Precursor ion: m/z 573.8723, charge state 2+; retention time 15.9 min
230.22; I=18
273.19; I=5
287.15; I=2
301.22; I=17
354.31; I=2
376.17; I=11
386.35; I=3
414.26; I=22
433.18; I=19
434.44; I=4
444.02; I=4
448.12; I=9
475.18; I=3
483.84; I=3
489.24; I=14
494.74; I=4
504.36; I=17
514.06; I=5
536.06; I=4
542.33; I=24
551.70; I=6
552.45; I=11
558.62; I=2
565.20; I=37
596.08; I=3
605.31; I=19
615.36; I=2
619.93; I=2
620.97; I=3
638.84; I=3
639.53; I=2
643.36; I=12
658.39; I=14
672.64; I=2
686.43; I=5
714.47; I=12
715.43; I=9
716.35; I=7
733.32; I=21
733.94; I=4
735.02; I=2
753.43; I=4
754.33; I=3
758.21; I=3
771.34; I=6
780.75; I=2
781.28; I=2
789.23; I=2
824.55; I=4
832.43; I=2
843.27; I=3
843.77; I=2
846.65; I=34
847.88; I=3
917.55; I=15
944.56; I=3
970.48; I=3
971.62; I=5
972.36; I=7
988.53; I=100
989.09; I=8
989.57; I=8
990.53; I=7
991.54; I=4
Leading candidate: [TMT6plex]-ALQTAGK[TMT6plex], confident
Formula: C45[13C]8H93N11[15N]2O14
Monoisotopic mass: 1145.7174 Da
Explained intensity: 45%
Bond coverage: 6 of 6
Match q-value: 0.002
From protein: Ribose import binding protein RbsB (rbsB, P02925)
Matched peaks: y1 at 376.17 | y2 at 433.18 | y3 at 504.36 | y4 at 605.31 | y5 at 733.32 | y6 at 846.65 | b1 at 301.22 | b2 at 414.26 | b3 at 542.33 | b4 at 643.36 | b5 at 714.47 | b6 at 771.34 | b6-H2O at 753.43 | a1 at 273.19 | a2 at 386.35 | a5 at 686.43 | precursor-H2O 2+ at 565.20

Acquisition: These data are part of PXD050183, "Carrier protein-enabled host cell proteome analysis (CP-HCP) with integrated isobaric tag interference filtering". The sample was prepared from Escherichia coli. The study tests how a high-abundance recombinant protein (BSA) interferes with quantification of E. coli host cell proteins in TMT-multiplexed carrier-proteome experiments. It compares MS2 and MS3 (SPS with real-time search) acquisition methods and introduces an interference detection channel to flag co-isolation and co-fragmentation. Experimental condition: strain: DH5-alpha; material: cell lysate digest; medium: LB broth. Proteins were cut into peptides with trypsin. Fragment spectra were generated by CID and measured on Orbitrap Fusion. Low-resolution MS/MS; allow 0.5 m/z on fragment masses.